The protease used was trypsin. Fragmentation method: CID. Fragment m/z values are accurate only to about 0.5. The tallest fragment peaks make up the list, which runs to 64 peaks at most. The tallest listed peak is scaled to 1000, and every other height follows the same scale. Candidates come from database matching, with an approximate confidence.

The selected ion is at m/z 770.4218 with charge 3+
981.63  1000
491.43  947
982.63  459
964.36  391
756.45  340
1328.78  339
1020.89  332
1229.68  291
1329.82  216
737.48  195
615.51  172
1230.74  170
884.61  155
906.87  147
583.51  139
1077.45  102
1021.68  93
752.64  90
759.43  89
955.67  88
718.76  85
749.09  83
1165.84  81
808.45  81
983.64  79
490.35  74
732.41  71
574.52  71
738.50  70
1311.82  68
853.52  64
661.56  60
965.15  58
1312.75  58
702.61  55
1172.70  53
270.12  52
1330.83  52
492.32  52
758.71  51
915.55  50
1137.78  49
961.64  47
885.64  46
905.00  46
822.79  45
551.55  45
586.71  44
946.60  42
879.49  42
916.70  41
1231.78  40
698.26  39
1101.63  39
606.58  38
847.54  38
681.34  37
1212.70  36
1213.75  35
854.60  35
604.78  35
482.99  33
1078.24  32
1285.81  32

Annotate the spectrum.
m/z 270.12: b2
m/z 491.43: y8^2
m/z 574.52: y5
m/z 615.51: b10^2
m/z 718.76: y18^3
m/z 737.48: y6
m/z 738.50: y6+i
m/z 759.43: b6
m/z 884.61: y7
m/z 885.64: y7+i
m/z 906.87: y15^2
m/z 915.55: b7
m/z 964.36: y16^2
m/z 981.63: y8
m/z 982.63: y8+i
m/z 1020.89: y17^2
m/z 1077.45: y18^2
m/z 1101.63: b8
m/z 1137.78: y10
m/z 1172.70: b9
m/z 1212.70: b10-NH3
m/z 1229.68: b10
m/z 1230.74: b10+i
m/z 1328.78: b11
m/z 1329.82: b11+i

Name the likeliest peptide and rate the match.
[+43.0058]-LLIDNFRWAGVPFYIRTGK (highly likely)

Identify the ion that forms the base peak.
m/z 981.63 is y8: the last 8 residues (PFYIRTGK), charge 1+.

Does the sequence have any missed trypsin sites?
Cleavage was missed after R7 and R16, for a total of 2.